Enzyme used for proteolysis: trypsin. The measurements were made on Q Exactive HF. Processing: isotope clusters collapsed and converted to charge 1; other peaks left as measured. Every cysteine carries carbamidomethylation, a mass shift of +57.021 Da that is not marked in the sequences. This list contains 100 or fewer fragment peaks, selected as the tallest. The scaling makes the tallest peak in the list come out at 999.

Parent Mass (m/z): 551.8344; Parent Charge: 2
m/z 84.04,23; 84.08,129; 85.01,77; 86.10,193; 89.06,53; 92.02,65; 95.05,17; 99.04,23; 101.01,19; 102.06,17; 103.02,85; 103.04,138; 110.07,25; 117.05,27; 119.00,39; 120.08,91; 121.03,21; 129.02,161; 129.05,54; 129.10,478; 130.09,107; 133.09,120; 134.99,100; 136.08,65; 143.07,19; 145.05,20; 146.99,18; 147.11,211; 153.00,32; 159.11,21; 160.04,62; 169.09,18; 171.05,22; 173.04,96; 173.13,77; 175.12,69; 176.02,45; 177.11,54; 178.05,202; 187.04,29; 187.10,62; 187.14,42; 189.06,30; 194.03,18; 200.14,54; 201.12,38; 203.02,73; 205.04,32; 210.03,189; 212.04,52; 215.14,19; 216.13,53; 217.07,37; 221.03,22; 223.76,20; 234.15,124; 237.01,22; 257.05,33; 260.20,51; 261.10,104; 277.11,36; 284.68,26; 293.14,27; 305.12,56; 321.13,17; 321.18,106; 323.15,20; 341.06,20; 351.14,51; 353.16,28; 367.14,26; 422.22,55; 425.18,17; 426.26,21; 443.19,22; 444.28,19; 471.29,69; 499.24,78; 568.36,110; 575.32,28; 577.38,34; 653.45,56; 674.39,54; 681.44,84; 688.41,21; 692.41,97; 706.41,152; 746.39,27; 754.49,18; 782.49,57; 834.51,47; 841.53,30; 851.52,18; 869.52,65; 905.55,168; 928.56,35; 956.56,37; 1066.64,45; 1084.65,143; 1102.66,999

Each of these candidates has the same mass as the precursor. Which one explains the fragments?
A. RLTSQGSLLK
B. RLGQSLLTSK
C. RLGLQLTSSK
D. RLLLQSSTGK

RLGLQLTSSK, listed as C.

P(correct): 99%
Assignments: 1102.66: p, 129.10: y1-18, 147.11: y1, 86.10: imm L/I, 84.08: imm K-17, 234.15: y2, 568.36: b5, 130.09: y1-17, 321.18: y3, 681.44: b6, 869.52: b8, 782.49: b7, 653.45: a6, 422.22: y4, 216.13: y2-18, 841.53: a8, 284.68: b5^2, 84.04: imm Q-17, 426.26: b8-18^2, 754.49: a7, 851.52: b8-18